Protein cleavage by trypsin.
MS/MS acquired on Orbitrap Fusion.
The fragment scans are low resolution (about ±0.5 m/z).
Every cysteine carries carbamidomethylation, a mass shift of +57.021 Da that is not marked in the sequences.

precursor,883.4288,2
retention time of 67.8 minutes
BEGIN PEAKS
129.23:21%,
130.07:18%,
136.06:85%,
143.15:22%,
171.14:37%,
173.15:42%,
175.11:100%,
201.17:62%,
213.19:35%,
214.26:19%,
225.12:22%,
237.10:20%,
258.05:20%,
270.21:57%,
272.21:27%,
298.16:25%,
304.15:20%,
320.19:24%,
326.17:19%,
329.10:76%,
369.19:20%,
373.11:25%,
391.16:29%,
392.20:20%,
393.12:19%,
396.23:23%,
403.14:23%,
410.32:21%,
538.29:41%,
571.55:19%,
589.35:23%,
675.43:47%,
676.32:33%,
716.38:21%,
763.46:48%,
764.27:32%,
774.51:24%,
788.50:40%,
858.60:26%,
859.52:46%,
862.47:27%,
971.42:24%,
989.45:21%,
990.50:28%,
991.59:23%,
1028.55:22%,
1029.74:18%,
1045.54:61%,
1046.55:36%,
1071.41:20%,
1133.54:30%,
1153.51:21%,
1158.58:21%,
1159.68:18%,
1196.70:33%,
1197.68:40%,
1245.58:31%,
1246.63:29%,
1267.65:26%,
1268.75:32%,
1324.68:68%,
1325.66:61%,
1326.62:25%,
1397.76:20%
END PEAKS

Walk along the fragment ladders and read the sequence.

Precursor: m/z 883.4288; charge: 2+; neutral mass: 1764.843 Da.

Take water plus a proton (19.018) as the start and read the y series from the C-terminus:
y1 175.11: +156.09 = R
y2 304.15: +129.04 = E
y3 403.14: +98.99 = V
y4 589.35: +186.21 = W
y6 763.46: +174.11 = possibly S + S
y7 862.47: +99.01 = V
y8 990.50: +128.03 = K/Q
y9 1153.51: +163.01 = Y
y? 1267.65: +114.14 = possibly N, or G + G
y? 1324.68: +57.03 = G
Last y -> MH+ (whole peptide): 441.17 = a gap of unknown composition

b ladder as read from the N-terminus, with a proton (1.007) as the base:
b2 201.17: +200.16 = a gap consistent with A + E, or L/I + S, or T + V
b3 329.10: +127.93 = K/Q

Given the precursor mass, the b ion at 329.10 and the y ion at 1324.68 break bonds that are 113.08 apart: L/I

That gives <200.16>(K/Q)LG<114.14>Y(K/Q)V<174.11>WVER; these steps do not settle the rest. Leu and Ile weigh the same, so both are written L.

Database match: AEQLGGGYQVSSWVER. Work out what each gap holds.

200.16 = AE (calculated 200.080)
114.14 = GG (calculated 114.043)
174.11 = SS (calculated 174.064)
The whole peptide comes to 1764.843 Da, against 1764.843 measured.

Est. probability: 99%
Fragment assignments:
175.11 → y1+
304.15 → y2+
403.14 → y3+
589.35 → y4+
763.46 → y6+
862.47 → y7+
990.50 → y8+
1153.51 → y9+
1267.65 → y11+
1324.68 → y12+
201.17 → b2+
329.10 → b3+
774.51 → y14-H2O++
538.29 → b6-H2O+
173.15 → a2+
136.06 → imm. Y
991.59 → y8+ M+1
1325.66 → y12+ M+1